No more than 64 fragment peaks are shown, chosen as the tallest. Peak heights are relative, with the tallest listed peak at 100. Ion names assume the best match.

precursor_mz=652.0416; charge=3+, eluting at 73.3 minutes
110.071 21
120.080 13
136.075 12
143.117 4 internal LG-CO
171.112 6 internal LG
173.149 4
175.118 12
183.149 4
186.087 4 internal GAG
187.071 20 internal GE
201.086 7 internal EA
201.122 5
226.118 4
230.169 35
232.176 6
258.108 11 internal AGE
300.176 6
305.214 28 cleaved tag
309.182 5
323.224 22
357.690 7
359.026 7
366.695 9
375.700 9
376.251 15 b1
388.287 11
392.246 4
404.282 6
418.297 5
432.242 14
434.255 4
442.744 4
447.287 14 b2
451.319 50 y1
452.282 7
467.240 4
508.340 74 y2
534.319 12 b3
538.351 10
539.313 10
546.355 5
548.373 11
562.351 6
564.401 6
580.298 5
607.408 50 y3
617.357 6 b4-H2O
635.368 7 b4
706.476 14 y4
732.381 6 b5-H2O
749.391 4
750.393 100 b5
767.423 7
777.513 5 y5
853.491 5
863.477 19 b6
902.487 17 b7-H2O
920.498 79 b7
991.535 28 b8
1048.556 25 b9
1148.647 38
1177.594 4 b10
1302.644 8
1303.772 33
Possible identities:
#1 [TMTpro]-AASTDLGAGEAVVGK[TMTpro]	99%
PTMs: a TMTpro tag on the N-terminus and a TMTpro tag on K15 | Calculated monoisotopic mass: 1953.1028 Da | Intensity explained: 61% | Bonds covered: 14 of 14 | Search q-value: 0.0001 | From protein: R3H domain containing 1 (R3hdm1, E9Q9Q2) | Location: 1005-1019 | Protein's organism: Mus musculus | Neutral mass: 1953.103 Da

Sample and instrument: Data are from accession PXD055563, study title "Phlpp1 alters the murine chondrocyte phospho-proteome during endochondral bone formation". The sample was prepared from Mus musculus. Recorded for this sample: material: chondrocytes; extract: total protein (unenriched); fraction: 12. Digested with trypsin. What were the spectra measured on? Orbitrap Fusion Lumos.